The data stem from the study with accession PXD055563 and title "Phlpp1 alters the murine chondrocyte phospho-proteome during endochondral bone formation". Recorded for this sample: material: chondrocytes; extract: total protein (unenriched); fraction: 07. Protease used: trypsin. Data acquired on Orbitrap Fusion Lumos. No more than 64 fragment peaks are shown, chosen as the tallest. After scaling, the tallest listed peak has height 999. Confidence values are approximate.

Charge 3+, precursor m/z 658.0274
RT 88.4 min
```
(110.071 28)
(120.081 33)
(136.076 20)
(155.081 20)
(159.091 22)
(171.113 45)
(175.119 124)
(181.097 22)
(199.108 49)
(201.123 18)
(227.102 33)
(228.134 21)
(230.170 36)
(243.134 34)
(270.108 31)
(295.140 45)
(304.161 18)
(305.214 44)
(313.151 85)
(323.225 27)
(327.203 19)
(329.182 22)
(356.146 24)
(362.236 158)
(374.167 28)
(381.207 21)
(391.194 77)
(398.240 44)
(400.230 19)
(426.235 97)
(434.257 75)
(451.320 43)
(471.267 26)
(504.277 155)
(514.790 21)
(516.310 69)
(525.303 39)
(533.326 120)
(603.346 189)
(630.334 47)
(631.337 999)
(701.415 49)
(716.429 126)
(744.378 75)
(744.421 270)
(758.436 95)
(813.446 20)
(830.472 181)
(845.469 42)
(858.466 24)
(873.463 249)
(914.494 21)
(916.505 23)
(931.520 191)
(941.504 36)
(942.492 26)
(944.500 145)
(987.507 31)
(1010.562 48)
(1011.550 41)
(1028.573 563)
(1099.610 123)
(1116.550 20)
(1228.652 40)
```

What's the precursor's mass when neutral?
M = (m/z − 1.00728) × 3 = 1971.060 Da.

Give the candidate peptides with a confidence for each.
[TMTpro]-GPGDLEAPTNLVISER
Chance of being right: 0.99

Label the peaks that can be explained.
[(155.081, "internal PG"), (171.113, "internal PT-CO"), (175.119, "y1"), (181.097, "internal PT-H2O"), (199.108, "internal PT"), (201.123, "internal IS"), (228.134, "internal NL"), (243.134, "internal LE"), (270.108, "internal PGD"), (295.140, "internal PTN-H2O"), (304.161, "y2"), (305.214, "cleaved tag"), (313.151, "internal PTN"), (327.203, "internal NLV"), (329.182, "internal TNL"), (362.236, "b1"), (374.167, "y3-NH3"), (391.194, "y3"), (426.235, "internal PTNL"), (504.277, "y4"), (514.790, "y9^2+"), (516.310, "b3"), (525.303, "internal PTNLV"), (603.346, "y5"), (631.337, "b4"), (716.429, "y6"), (744.421, "b5"), (813.446, "y7-NH3"), (830.472, "y7"), (845.469, "a6"), (873.463, "b6"), (914.494, "y8-NH3"), (916.505, "a7"), (931.520, "y8"), (944.500, "b7"), (1010.562, "y9-H2O"), (1011.550, "y9-NH3"), (1028.573, "y9"), (1099.610, "y10"), (1228.652, "y11")]
Further peaks fit a co-eluting peptide: [TMTpro]-EVPAGPEELSWAAGPR, charge 3, m/z 657.35; its peaks: y4 400.230, y5 471.267, b2 533.326, b4 701.415, y7 744.378, b5 758.436